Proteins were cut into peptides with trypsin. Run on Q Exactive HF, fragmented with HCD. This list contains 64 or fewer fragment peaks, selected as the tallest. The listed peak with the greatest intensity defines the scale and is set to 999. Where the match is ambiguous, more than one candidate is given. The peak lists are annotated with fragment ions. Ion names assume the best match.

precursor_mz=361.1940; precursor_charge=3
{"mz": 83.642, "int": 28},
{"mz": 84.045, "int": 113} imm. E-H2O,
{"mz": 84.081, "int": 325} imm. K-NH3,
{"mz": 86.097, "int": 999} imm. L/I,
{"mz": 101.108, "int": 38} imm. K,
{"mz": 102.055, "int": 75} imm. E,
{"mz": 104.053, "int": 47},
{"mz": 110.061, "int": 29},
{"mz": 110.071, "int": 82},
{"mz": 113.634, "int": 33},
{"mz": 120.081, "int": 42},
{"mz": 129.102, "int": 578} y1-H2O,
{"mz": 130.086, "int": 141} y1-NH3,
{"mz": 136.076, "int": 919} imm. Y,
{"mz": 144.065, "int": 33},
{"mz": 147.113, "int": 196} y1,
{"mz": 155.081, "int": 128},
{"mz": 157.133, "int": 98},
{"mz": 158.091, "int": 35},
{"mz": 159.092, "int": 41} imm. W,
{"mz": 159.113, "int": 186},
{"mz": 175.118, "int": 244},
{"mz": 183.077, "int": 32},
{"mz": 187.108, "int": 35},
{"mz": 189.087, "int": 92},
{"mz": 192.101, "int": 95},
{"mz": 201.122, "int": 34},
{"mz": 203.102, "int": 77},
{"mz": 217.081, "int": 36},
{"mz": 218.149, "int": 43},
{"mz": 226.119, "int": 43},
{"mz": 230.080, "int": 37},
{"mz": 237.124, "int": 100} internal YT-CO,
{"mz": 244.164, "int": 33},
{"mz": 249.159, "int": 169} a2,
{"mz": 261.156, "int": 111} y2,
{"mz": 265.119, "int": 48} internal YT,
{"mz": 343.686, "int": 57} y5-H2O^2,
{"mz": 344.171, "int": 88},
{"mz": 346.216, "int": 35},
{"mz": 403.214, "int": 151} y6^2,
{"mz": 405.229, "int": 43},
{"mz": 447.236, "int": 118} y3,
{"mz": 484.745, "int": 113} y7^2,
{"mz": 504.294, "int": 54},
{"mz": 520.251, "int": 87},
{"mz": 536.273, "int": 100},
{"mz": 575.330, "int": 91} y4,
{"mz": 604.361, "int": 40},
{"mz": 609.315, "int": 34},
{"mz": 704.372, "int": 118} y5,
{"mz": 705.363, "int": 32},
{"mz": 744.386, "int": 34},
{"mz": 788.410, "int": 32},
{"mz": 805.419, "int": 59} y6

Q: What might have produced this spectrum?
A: LYTEKWNK
P(correct): 0.99

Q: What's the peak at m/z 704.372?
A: The signal at m/z 704.372 is annotated y5: the last 5 residues (EKWNK), charge 1+.

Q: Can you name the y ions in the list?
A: y1, y2, y3, y4, y5, y6 and y7.

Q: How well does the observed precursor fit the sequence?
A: -0.2 ppm, based on a calculated m/z of 361.1941.